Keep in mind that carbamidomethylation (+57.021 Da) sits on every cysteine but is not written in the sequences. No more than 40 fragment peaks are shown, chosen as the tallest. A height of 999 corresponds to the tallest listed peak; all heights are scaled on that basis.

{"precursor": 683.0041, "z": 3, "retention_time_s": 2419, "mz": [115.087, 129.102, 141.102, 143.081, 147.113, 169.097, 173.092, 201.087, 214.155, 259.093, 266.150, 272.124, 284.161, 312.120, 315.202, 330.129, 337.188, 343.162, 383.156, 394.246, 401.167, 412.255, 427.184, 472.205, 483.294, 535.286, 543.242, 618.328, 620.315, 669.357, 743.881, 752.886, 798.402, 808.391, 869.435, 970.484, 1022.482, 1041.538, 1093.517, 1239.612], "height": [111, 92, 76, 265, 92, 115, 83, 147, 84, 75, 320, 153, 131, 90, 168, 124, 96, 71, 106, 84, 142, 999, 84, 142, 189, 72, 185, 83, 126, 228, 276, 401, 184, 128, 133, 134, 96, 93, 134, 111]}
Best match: AAEEAAPPAPTATAEGEAPPAK
Assignment confidence: confident, 99%
Elemental formula: C88H139N23O33; Bonds covered: 14 of 21; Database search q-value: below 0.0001; Measured neutral mass: 2045.990 Da
Fragment ions: 115.087 a2 | 129.102 y1-H2O | 141.102 int. AP-CO | 143.081 b2 | 147.113 y1 | 169.097 int. AP | 173.092 int. TA | 201.087 int. AE | 259.093 int. EE | 266.150 int. APP | 272.124 b3 | 312.120 int. AEE-H2O | 315.202 y3 | 330.129 int. AEE | 337.188 int. AAPP | 383.156 b4-H2O | 394.246 y4-H2O | 401.167 b4 | 412.255 y4 | 472.205 b5 | 483.294 y5 | 535.286 int. PPAPTA | 543.242 b6 | 620.315 y13++ | 669.357 y7 | 743.881 y16-H2O++ | 752.886 y16++ | 798.402 y8 | 808.391 b9 | 869.435 y9 | 970.484 y10 | 1239.612 y13

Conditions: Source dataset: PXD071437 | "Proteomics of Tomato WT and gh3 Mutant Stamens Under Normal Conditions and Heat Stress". The analysed material came from Solanum lycopersicum. Sample details: strain: Micro-Tom; material: stamens from 10 mm floral buds. The protease here was trypsin. The spectra were recorded on Q Exactive.